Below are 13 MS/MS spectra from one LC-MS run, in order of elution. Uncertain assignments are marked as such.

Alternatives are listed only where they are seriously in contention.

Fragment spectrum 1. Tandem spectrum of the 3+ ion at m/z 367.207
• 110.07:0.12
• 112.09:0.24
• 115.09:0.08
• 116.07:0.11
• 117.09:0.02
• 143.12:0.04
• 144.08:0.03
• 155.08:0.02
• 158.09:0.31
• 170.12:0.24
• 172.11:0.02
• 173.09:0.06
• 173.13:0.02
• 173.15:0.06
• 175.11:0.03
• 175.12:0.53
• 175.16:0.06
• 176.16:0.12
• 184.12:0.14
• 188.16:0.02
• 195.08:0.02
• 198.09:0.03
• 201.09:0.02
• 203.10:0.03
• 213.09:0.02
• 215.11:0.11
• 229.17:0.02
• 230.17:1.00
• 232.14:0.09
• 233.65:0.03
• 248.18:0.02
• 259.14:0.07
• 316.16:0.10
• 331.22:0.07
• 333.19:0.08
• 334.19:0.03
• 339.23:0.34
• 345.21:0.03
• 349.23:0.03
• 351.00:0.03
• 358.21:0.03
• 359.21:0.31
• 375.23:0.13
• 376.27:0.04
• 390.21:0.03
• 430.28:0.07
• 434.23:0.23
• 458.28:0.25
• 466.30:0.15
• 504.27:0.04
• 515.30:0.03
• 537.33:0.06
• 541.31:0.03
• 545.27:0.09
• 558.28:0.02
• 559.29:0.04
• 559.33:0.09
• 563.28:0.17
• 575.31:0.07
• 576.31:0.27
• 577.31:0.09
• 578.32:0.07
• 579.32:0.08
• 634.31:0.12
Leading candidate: [TMT6plex]-HVAETTGR
Posterior probability: 98%
Competing matches: none in contention
Ions assigned:
intact tag 230.17
y_1 175.12
a_1 339.23
y_1-NH3 158.09
immonium R-NH3 112.09
y_4 434.23
y_5 563.28
b_2 466.30
b_1 2+ 184.12
y_6 634.31
immonium H 110.07
y_2-NH3 215.11
y_3-NH3 316.16
y_2 232.14
y_5-H2O 545.27
y_3 333.19
b_3 537.33
b_2 2+ 233.65

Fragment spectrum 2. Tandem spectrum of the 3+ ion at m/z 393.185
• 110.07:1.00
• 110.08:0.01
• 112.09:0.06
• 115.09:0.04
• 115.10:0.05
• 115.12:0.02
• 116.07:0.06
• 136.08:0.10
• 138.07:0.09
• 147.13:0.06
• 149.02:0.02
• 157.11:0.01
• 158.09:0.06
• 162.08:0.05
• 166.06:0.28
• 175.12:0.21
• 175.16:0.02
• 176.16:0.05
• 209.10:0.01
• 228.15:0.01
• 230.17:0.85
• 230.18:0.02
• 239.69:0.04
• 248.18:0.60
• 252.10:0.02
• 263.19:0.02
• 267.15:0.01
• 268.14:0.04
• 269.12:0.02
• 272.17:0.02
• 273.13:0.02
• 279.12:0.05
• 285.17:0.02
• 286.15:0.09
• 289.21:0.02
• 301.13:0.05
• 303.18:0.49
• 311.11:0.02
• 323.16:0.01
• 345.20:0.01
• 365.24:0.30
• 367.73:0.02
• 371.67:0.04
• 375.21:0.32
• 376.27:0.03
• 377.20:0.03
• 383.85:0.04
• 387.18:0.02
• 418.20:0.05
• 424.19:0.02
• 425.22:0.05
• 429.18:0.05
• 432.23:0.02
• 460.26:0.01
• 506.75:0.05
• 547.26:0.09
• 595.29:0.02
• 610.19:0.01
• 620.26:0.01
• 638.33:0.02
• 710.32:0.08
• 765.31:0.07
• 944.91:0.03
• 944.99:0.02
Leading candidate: no peptide assigned

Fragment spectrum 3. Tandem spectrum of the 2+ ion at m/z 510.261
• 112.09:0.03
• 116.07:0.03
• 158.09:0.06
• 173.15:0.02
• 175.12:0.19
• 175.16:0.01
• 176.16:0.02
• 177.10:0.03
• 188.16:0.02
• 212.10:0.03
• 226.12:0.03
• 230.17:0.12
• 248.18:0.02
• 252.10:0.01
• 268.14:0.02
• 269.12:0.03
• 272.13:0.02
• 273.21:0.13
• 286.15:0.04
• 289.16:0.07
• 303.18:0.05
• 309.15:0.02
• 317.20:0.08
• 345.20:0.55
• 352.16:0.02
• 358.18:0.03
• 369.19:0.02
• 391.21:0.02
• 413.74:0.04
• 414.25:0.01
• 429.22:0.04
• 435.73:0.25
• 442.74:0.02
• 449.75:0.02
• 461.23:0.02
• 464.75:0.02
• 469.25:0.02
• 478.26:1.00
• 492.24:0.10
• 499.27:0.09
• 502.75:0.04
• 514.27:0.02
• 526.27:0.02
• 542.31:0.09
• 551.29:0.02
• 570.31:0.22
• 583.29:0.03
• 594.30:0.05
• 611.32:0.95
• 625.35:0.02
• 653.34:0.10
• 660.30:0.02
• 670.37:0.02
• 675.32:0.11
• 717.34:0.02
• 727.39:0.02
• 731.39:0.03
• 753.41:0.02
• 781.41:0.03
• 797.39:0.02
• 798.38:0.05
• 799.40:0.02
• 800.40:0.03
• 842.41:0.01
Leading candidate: [TMT6plex]-DPGAM[Oxidation]QR
Posterior probability: 70%
Competing matches: none in contention
Ions assigned:
precursor-CH4SO 2+ 478.26
y_6-CH4SO 611.32
b_1 345.20
b_4 570.31
y_1 175.12
intact tag 230.17
y_6 675.32
b_5-CH4SO 653.34
a_4 542.31
b_3 499.27
a_1 317.20
y_1-NH3 158.09
y_2 303.18
y_2-NH3 286.15
immonium R-NH3 112.09
int(PGA) 226.12
b_6-CH4SO 781.41
b_5 717.34
y_5-CH4SO 514.27
a_2 414.25

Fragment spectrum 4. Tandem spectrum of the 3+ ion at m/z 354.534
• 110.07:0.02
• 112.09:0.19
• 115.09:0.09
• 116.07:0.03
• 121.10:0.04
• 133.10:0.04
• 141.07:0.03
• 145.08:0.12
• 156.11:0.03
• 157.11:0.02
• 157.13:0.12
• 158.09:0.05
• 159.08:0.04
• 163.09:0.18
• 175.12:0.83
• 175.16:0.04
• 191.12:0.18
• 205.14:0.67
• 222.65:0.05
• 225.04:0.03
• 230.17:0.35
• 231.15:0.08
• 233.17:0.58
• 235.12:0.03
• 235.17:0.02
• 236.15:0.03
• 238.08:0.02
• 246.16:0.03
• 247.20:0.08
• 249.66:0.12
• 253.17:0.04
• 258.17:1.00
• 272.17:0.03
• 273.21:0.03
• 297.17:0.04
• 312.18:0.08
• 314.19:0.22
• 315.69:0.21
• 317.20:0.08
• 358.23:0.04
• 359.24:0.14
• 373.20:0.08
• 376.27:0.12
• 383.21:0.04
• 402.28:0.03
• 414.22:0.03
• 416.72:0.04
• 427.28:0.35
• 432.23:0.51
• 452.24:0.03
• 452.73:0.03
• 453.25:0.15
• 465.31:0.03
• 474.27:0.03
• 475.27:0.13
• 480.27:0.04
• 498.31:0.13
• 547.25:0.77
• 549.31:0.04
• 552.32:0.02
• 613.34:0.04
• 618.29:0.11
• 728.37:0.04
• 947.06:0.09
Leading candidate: [TMT6plex]-SDDALRR
Posterior probability: 90%
Competing matches: none in contention
Ions assigned:
y_4 2+ 258.17
y_1 175.12
b_3 547.25
b_2 432.23
y_3-NH3 427.28
intact tag 230.17
y_2-NH3 314.19
y_5 2+ 315.69
immonium R-NH3 112.09
y_4-NH3 498.31
y_4-NH3 2+ 249.66
b_4 618.29
b_1 317.20
y_6 2+ 373.20
y_1-NH3 158.09
y_3 2+ 222.65
y_5-NH3 613.34
y_6-NH3 728.37
b_2-H2O 414.22
y_1-H2O 157.11

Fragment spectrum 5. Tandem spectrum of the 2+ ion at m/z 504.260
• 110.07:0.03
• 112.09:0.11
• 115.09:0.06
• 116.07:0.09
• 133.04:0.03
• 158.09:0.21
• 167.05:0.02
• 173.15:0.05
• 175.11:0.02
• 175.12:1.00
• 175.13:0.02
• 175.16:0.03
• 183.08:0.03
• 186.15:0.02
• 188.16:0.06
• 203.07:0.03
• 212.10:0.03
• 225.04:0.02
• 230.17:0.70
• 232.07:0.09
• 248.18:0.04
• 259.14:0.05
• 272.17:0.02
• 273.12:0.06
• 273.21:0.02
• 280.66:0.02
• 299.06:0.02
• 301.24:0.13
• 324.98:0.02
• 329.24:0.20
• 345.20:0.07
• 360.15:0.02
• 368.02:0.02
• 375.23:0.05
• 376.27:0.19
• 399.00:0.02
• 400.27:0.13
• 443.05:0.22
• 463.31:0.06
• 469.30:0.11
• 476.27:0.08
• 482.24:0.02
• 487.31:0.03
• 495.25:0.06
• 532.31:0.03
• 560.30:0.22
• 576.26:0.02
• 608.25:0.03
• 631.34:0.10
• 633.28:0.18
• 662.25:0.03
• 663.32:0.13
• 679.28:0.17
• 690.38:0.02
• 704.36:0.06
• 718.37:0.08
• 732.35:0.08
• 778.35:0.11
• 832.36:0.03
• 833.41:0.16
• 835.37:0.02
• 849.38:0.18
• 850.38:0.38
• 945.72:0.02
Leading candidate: [TMT6plex]-VAC[Carbamidomethyl]ASDR
Posterior probability: 90%
Competing matches: none in contention
Ions assigned:
y_1 175.12
intact tag 230.17
b_3 560.30
y_1-NH3 158.09
b_1 329.24
y_6 679.28
b_6 833.41
a_1 301.24
b_2 400.27
immonium R-NH3 112.09
b_4 631.34
int(AC[Carbamidomethyl]) 232.07
b_5 718.37
precursor-H2O 2+ 495.25
y_2-NH3 273.12
y_6-NH3 662.25
y_5 608.25
int(SD) 203.07
a_3 532.31
immonium C(cam) 133.04
y_3-NH3 360.15
a_5 690.38

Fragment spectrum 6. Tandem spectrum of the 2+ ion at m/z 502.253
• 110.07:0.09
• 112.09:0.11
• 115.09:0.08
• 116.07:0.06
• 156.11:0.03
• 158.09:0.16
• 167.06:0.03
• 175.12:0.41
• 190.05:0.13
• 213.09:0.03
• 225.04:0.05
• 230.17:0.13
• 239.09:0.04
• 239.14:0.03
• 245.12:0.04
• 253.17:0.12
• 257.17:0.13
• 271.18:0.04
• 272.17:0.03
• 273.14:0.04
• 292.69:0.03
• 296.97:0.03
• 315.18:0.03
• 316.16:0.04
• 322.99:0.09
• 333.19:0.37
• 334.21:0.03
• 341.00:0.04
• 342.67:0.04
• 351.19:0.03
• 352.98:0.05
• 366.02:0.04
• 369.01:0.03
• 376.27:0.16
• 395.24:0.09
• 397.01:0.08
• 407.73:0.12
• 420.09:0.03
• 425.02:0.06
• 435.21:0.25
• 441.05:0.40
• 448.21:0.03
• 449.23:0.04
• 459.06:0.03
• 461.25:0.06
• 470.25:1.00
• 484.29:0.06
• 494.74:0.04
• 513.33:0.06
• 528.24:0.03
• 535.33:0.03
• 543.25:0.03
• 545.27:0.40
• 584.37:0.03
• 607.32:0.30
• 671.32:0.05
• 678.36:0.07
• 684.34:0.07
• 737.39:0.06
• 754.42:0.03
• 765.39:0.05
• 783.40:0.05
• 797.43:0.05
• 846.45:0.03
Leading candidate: [Acetyl]-M[Oxidation]LRPDASR
Posterior probability: 95%
Competing matches: none in contention
Ions assigned:
precursor-CH4SO 2+ 470.25
y_1 175.12
y_5 545.27
y_3 333.19
b_5-CH4SO 607.32
y_1-NH3 158.09
b_1 190.05
y_7 2+ 407.73
immonium R-NH3 112.09
b_3-CH4SO 395.24
b_6-CH4SO 678.36
y_6-NH3 684.34
b_7-CH4SO 765.39
b_5 671.32
y_7-NH3 797.43
y_5 2+ 273.14
y_2-NH3 245.12
y_3-NH3 316.16
y_6-NH3 2+ 342.67
b_2-CH4SO 239.14
y_4 448.21
y_3-H2O 315.18
y_6 2+ 351.19
y_5-NH3 528.24

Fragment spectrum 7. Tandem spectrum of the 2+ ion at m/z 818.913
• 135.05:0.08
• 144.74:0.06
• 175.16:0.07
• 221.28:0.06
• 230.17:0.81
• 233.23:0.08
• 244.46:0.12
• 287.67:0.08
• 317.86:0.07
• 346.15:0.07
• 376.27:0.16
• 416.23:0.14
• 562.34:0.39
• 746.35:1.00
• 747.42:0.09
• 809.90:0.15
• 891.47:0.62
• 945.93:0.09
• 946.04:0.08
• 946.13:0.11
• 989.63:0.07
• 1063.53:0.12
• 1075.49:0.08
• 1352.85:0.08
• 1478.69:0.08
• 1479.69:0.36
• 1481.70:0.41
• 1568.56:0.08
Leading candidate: [TMT6plex]-GEGTGDGSGQGEK[TMT6plex]
Posterior probability: 90%
Competing matches: none in contention
Ions assigned:
b_6 746.35
intact tag 230.17
y_7 891.47
y_3 562.34
y_1 376.27
precursor-H2O 2+ 809.90
b_2 416.23
y_9 1063.53
y_5 747.42
b_10 1075.49

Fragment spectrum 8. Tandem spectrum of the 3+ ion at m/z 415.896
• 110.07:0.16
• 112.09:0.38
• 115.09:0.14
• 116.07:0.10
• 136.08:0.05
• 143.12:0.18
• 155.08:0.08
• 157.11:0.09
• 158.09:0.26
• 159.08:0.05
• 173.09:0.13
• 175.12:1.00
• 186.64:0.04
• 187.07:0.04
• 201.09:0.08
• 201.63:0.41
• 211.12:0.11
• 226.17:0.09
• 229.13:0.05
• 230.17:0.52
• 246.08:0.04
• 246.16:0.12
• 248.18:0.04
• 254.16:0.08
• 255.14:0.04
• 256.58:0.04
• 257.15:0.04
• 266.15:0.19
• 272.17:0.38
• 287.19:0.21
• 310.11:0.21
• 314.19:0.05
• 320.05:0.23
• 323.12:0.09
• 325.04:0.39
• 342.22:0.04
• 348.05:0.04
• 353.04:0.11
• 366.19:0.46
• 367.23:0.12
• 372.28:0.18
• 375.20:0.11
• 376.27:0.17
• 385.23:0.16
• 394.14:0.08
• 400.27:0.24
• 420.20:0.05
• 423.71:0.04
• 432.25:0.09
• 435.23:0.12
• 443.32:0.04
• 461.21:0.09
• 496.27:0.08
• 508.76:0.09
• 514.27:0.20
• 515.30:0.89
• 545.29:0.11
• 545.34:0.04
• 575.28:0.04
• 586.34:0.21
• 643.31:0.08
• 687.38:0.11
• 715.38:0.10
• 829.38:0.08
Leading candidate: [TMT6plex]-GIDAEEARR
Posterior probability: 95%
Competing matches: none in contention
Ions assigned:
y_1 175.12
b_3 515.30
intact tag 230.17
y_6 2+ 366.19
y_3 2+ 201.63
immonium R-NH3 112.09
y_1-NH3 158.09
b_2 400.27
b_1 287.19
b_4 586.34
y_4-NH3 514.27
y_4 2+ 266.15
a_2 372.28
y_3-NH3 385.23
int(AE-CO) 173.09
a_5 687.38
b_5 715.38
y_1-H2O 157.11
int(AE) 201.09
y_5-NH3 643.31
y_7-NH3 829.38
int(DA-CO) 159.08
y_2-NH3 314.19
int(DA) 187.07
y_4-H2O 2+ 257.15
y_7 2+ 423.71

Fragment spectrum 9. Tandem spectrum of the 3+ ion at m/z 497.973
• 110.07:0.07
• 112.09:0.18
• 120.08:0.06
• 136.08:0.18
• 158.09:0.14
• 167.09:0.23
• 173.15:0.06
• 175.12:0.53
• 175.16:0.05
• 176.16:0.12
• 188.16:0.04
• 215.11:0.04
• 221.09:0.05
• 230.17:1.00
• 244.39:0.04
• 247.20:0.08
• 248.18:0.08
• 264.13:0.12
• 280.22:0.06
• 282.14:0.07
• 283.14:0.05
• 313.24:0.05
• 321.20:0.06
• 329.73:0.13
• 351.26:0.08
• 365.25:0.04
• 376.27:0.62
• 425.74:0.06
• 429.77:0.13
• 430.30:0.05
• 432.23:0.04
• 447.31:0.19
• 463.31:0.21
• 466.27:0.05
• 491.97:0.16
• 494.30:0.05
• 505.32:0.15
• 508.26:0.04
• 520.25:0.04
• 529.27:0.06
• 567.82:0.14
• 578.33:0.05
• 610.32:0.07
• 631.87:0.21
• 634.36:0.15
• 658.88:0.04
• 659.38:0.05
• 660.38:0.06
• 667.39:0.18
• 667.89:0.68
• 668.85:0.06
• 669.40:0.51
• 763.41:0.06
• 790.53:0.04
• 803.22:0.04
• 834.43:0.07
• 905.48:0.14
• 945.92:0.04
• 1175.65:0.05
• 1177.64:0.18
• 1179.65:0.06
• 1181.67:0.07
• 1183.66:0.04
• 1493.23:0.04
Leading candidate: [TMT6plex]-K[TMT6plex]AAEEEK[TMT6plex]
Posterior probability: 90%
Competing matches: none in contention
Ions assigned:
intact tag 230.17
y_1 376.27
precursor-H2O 3+ 491.97
y_2 505.32
y_3 634.36
y_6 905.48
b_4 2+ 429.77
b_2 2+ 329.73
y_5 834.43
y_4 763.41
b_5 2+ 494.30
b_3 2+ 365.25

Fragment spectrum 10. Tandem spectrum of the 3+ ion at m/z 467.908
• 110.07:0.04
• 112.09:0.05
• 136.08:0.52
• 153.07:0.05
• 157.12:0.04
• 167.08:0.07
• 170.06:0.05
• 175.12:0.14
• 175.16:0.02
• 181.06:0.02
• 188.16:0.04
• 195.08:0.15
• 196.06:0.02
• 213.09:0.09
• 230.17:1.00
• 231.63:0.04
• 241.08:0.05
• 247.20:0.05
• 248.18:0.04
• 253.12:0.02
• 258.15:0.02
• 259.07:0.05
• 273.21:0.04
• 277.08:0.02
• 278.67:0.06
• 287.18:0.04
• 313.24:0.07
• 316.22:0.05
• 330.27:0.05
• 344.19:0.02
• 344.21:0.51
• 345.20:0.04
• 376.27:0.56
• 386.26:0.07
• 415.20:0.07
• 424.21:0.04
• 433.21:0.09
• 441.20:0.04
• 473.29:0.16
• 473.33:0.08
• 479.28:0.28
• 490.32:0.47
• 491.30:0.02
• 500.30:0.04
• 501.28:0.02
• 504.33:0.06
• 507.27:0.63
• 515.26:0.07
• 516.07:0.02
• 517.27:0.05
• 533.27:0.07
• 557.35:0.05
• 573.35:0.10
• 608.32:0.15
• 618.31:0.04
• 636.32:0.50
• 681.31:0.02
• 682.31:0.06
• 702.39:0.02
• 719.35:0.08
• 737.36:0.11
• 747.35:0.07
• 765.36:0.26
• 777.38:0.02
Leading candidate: [TMT6plex]-NYEEM[Oxidation]NK[TMT6plex]
Posterior probability: 90%
Competing matches: none in contention
Ions assigned:
intact tag 230.17
b_2 507.27
y_1 376.27
immonium Y 136.08
b_1 344.21
b_3 636.32
y_2 490.32
a_2 479.28
b_4 765.36
y_2-NH3 473.29
a_3 608.32
a_4 737.36
y_3-CH4SO 573.35
b_4-H2O 747.35
int(EM[Oxidation]-H2O) 259.07
a_1 316.22
b_3-H2O 618.31
y_4-CH4SO 702.39
int(EM[Oxidation]) 277.08

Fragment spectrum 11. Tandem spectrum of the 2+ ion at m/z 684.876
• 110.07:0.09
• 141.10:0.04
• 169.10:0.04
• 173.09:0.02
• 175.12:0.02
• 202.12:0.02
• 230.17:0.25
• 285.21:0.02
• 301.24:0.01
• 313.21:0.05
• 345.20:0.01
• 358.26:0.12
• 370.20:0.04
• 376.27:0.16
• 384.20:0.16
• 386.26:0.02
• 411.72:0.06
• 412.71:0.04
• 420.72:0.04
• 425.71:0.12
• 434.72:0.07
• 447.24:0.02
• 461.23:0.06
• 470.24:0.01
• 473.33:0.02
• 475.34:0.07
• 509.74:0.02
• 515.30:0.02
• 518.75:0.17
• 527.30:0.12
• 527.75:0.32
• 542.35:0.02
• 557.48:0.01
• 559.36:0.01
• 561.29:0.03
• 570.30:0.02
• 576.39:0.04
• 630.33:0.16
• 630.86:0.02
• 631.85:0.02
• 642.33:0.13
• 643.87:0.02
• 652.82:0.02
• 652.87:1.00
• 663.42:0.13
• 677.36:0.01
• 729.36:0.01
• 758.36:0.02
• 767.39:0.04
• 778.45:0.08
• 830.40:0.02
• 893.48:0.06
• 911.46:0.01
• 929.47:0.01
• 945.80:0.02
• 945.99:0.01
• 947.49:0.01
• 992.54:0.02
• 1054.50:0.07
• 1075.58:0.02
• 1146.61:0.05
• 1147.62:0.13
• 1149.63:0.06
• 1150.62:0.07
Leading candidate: [TMT6plex]-M[Oxidation]VDDSTVK[TMT6plex]
Posterior probability: 90%
Competing matches: none in contention
Ions assigned:
precursor-CH4SO 2+ 652.87
intact tag 230.17
y_1 376.27
b_4-CH4SO 642.33
y_4 663.42
y_1-H2O 358.26
b_3-CH4SO 527.30
y_5 778.45
y_2 475.34
y_6 893.48
y_3 576.39
y_7 992.54
b_6-CH4SO 830.40
y_6 2+ 447.24
b_7-CH4SO 929.47
b_5-CH4SO 729.36
y_3-NH3 559.36

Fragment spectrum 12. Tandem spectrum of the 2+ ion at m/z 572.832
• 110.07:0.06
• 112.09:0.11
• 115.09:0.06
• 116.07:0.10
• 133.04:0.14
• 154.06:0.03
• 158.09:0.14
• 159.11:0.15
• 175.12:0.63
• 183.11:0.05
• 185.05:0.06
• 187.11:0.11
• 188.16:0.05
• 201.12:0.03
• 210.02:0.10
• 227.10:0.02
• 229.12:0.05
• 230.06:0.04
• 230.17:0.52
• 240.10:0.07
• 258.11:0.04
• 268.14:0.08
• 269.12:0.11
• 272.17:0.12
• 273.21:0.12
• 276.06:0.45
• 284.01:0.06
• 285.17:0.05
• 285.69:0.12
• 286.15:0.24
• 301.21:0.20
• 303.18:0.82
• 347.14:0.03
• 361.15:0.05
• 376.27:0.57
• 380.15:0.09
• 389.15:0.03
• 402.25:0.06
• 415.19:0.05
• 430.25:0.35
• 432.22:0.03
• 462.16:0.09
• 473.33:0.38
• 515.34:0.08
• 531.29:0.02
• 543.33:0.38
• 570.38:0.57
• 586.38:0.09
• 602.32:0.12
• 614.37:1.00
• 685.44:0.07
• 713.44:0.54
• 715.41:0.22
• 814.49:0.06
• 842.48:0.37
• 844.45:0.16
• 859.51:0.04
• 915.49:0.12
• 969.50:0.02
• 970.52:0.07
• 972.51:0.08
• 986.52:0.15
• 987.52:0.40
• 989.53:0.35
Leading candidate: [TMT6plex]-AELAVEQR
Posterior probability: 98%
Competing matches: none in contention
Ions assigned:
b_4 614.37
y_2 303.18
y_1 175.12
b_5 713.44
intact tag 230.17
b_3 543.33
b_6 842.48
b_2 430.25
y_2-NH3 286.15
y_6 715.41
b_1 301.21
y_7 844.45
y_1-NH3 158.09
a_1 273.21
y_5 602.32
immonium R-NH3 112.09
a_4 586.38
a_3 515.34
a_5 685.44
int(EQ-H2O) 240.10
a_6 814.49
a_2 402.25
int(VE) 229.12
y_3-NH3 415.19
y_2-H2O 285.17
int(EQ) 258.11
y_3 432.22
int(VE-CO) 201.12
y_4 531.29

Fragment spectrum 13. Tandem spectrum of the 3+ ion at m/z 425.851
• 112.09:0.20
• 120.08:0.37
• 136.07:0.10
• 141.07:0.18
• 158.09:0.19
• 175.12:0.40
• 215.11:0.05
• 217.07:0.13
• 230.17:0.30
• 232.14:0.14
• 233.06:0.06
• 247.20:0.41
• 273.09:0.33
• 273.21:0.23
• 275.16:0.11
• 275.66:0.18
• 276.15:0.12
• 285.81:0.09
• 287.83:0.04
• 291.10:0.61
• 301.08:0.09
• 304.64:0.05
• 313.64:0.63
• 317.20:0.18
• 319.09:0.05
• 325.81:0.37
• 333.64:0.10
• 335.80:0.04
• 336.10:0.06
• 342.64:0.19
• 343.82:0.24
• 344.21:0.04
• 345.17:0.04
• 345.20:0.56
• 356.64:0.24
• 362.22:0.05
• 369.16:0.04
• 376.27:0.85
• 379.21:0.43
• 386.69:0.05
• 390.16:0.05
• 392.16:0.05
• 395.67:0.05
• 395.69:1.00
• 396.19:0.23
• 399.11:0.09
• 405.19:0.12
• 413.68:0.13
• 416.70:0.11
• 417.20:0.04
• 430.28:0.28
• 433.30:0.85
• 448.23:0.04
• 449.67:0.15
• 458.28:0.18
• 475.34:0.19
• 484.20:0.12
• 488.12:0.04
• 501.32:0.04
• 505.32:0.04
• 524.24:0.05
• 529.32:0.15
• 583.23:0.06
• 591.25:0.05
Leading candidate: not identified

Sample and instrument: Biological source: Chlamydomonas reinhardtii. Flagella proteins separated by SDS-PAGE, in-gel trypsin digestion, TMT 6-plex labelling, high-pH reversed-phase fractionation (8 fractions) or Fe-NTA phosphopeptide enrichment; nanoLC C18 on Q Exactive Plus or Orbitrap Fusion. Protease for the digest: trypsin. Peptides were fragmented with HCD.